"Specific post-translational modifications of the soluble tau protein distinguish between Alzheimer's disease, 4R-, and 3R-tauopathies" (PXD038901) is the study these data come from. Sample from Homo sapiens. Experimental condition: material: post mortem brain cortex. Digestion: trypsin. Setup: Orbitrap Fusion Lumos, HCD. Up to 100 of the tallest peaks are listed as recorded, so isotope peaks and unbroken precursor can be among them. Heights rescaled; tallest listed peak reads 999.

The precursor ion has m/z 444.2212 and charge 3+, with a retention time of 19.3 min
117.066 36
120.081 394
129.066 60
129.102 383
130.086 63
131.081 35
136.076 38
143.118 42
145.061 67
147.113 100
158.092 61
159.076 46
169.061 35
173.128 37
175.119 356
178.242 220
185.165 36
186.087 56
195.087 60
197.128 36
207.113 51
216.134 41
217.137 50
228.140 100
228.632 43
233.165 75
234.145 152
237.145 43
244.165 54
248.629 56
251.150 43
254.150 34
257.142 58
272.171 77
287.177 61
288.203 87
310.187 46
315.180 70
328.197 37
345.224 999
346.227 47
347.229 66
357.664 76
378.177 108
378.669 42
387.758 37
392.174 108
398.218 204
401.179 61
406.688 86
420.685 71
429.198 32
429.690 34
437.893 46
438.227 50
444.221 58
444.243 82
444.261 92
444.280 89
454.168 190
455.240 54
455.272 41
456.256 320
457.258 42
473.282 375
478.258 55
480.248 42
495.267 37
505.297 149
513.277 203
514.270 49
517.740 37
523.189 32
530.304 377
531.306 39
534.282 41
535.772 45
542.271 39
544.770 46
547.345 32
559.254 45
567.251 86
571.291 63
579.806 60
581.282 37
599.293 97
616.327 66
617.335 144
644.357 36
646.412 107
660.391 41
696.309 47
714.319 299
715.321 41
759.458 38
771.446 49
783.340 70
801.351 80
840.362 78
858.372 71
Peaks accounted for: 117.066 is int GS-CO | 120.081 is immonium F | 145.061 is int GS | 158.092 is y1-NH3 | 175.119 is y1 | 186.087 is int GQ | 195.087 is int HG | 228.632 is y4-NH3++ | 233.165 is a2 | 237.145 is y4++ | 251.150 is int LH | 257.142 is y5-NH3++ | 288.203 is y2 | 328.197 is y3-NH3 | 345.224 is y3 | 346.227 is y3 isotope | 357.664 is b7++ | 392.174 is b8-H2O++ | 398.218 is b3 | 401.179 is b8++ | 420.685 is b9-H2O++ | 429.690 is b9++ | 444.221 is precursor+++ | 455.240 is b4 | 455.272 is y4-H2O | 456.256 is y4-NH3 | 457.258 is y4-NH3 isotope | 473.282 is y4 | 513.277 is y5-NH3 | 530.304 is y5 | 531.306 is y5 isotope | 542.271 is b5 | 581.282 is b6-H2O | 599.293 is b6 | 617.335 is y6 | 696.309 is b7-H2O | 714.319 is b7 | 715.321 is b7 isotope | 783.340 is b8-H2O | 801.351 is b8 | 840.362 is b9-H2O | 858.372 is b9
Ranking: {"FLHGSGDSGQGLR": 0.99}
Mods: none
Formula: C56H87N19O19
Monoisotopic mass: 1329.6426 Da
Share of listed intensity explained: 58%
Cleavages seen: 10 of 12
Species: Homo sapiens
Cleavage: one end was not made by the enzyme
Order not shown by the fragments: F1-H3